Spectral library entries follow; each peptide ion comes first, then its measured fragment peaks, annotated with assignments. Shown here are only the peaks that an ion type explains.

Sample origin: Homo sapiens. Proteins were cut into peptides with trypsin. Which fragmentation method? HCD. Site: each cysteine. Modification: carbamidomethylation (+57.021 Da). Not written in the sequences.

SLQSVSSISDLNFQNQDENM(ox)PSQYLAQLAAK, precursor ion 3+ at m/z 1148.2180
(289.1862,32%) y3
(329.1824,14%) b3
(398.2021,11%) b4-H2O
(402.2697,25%) y4
(416.2134,13%) b4
(497.2693,22%) b5-H2O
(515.2798,8%) b5
(530.3279,15%) y5
(595.3341,15%) y11++
(601.3680,25%) y6
(668.8522,4%) y12++
(689.3452,5%) b7
(714.4496,17%) y7
(784.4269,22%) b8-H2O
(877.5176,25%) y8
(1092.5991,8%) y10
(1099.5543,5%) b11-H2O
(1106.5270,4%) y19++
(1189.6554,100%) y11
(1231.6041,8%) b12
(1321.1080,4%) y23++
(1321.6075,9%) y23++ isotope
(1336.6890,8%) y12
(1378.6750,4%) b13
(1450.7174,10%) y13
(1694.7994,10%) y15
Probability correct: 99%

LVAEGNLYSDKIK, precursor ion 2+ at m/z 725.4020
(129.1024,27%) y1-H2O
(130.0862,8%) y1-NH3
(147.1129,11%) y1
(171.1131,7%) int(VA)
(173.0923,12%) int(AE-CO)
(185.1651,100%) a2
(201.0871,12%) int(AE)
(213.1600,58%) b2
(244.1292,19%) int(DK)
(258.1088,6%) int(AEG)
(284.1972,13%) b3
(285.1555,8%) int(GNL)
(331.1609,6%) int(SDK)
(372.1523,6%) int(AEGN)
(388.2920,15%) y3
(494.2239,11%) int(YSDK)
(503.3185,9%) y4
(590.3523,20%) y5
(619.3229,7%) y11++
(753.4152,26%) y6
(866.4992,11%) y7
(980.5388,7%) y8
(1037.5629,27%) y9
Probability correct: 99%

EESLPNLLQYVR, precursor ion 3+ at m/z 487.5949
(136.0755,6%) immonium Y
(175.1189,27%) y1
(184.1072,6%) int(PN-CO)
(212.1026,42%) int(PN)
(241.0812,9%) b2-H2O
(242.1496,5%) int(LQ)
(257.1602,6%) y2-NH3
(259.0923,3%) b2
(274.1870,9%) y2
(325.1868,19%) int(LPN)
(328.1136,12%) b3-H2O
(437.2501,36%) y3
(459.2097,6%) b4
(501.7862,6%) y8++
(547.2975,17%) y4-H2O
(548.2855,19%) y4-NH3
(565.3081,100%) y4
(670.3030,7%) b6
(678.3915,35%) y5
(765.3745,7%) b7-H2O
(791.4772,13%) y6
(905.5237,6%) y7
Probability correct: 99%